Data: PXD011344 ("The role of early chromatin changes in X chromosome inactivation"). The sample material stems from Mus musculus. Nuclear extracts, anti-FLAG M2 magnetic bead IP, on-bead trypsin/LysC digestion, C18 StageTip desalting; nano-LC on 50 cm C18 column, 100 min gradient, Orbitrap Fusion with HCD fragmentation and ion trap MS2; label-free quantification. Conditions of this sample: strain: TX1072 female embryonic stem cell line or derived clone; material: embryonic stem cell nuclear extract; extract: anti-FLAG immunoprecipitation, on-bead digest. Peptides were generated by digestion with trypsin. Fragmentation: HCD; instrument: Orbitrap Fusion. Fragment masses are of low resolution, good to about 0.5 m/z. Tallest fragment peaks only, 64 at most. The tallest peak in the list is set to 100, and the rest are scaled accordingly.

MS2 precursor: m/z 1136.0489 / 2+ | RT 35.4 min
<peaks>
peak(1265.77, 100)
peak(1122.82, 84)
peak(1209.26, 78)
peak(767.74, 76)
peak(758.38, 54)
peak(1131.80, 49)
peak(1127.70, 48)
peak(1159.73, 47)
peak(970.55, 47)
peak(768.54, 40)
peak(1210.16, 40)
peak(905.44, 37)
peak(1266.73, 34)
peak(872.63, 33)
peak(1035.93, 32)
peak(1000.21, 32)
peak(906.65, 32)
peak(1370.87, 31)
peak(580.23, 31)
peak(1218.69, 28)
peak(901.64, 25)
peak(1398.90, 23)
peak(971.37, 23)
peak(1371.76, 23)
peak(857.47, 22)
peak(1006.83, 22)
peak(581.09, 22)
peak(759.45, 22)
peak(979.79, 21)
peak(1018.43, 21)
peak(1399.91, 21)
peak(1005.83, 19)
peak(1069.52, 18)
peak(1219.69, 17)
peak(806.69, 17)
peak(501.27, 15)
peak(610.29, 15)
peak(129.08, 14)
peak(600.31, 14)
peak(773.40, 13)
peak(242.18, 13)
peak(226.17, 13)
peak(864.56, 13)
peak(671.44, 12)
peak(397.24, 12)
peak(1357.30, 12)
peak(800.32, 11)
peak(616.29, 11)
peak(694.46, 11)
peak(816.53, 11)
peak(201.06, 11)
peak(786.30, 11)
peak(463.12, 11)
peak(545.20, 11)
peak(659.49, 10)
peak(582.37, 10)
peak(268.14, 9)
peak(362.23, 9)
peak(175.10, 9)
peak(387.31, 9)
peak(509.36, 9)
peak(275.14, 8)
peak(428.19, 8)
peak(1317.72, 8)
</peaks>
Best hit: EAIQCVDNNQSVLVSAHTSAGK
Est. probability: 90%
Theoretical neutral mass: 2270.0961 Da | Precursor mass error: -5.7 ppm | Matched intensity: 23% | Backbone bonds with an ion: 13 of 21 | Stretches of unproven order: E1-A2, Q4-C5, V6-N8, N9-S11, A20-K22
Assignments:
129.08 y1-H2O+
201.06 b2+
275.14 y3+
362.23 y4+
463.12 y5+
545.20 b5+
582.37 y6-H2O+
600.31 y6+
616.29 a6+
671.44 y7+
758.38 y8+
857.47 y9+
970.55 y10+
971.37 y10+ iso1
979.79 y19++
1035.93 y20++
1069.52 y11+
1398.90 y14+
1399.91 y14+ iso1